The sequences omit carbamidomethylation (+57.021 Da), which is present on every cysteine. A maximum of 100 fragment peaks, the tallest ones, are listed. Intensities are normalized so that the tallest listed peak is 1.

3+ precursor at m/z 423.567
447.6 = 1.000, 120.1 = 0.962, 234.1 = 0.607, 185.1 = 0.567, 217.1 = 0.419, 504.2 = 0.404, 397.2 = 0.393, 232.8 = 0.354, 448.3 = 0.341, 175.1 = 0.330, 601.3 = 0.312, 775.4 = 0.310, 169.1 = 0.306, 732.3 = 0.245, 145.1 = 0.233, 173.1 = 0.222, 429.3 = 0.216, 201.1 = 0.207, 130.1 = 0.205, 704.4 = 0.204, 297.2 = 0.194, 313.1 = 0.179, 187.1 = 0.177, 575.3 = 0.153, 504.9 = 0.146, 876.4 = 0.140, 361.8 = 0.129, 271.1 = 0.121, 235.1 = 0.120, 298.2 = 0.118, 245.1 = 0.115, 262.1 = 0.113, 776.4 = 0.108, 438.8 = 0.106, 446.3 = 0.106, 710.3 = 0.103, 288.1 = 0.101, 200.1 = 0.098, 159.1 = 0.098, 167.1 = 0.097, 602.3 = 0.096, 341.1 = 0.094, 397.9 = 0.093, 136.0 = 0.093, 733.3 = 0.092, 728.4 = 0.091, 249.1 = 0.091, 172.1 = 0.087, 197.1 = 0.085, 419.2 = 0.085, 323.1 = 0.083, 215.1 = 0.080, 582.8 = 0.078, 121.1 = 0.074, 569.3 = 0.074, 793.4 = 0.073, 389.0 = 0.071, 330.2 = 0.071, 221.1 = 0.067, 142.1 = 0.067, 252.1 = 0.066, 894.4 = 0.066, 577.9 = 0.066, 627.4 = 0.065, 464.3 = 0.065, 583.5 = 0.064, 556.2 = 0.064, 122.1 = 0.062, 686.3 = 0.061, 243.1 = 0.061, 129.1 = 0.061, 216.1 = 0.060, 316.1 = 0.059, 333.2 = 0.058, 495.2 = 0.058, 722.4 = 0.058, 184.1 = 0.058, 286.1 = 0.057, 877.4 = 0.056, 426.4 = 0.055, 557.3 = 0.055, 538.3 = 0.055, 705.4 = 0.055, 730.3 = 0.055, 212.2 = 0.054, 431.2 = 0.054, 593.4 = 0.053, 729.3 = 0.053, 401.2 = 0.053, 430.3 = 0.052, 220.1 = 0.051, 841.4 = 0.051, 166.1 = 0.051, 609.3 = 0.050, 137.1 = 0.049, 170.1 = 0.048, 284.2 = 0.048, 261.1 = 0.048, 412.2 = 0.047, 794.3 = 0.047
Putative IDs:
* NFITAEELR[+10.0083]R[+10.0083] - 0.99
Elemental formula: C42[13C]12H89N9[15N]8O17
Theoretical neutral mass: 1267.6788 Da
Share of listed intensity explained: 39%
Bond coverage: 8 of 9
Neutral mass: 1267.679 Da
Annotation: 185.1 (y_1) | 464.3 (y_3) | 232.8 (y_3^2+) | 593.4 (y_4) | 297.2 (y_4^2+) | 722.4 (y_5) | 361.8 (y_5^2+) | 793.4 (y_6) | 397.2 (y_6^2+) | 894.4 (y_7) | 447.6 (y_7^2+) | 504.2 (y_8^2+) | 577.9 (y_9^2+) | 262.1 (b_2) | 167.1 (y_1-H2O) | 446.3 (y_3-H2O) | 575.3 (y_4-H2O) | 245.1 (b_2-NH3) | 234.1 (a_2) | 120.1 (Imm-F) | 794.3 (y_6 iso1)

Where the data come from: The sample derives from Homo sapiens. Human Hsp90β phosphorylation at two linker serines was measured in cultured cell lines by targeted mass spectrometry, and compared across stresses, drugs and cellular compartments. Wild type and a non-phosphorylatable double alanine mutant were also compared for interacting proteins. Mass spectrometer used: Orbitrap Fusion. The fragment scans are low resolution (about ±0.5 m/z).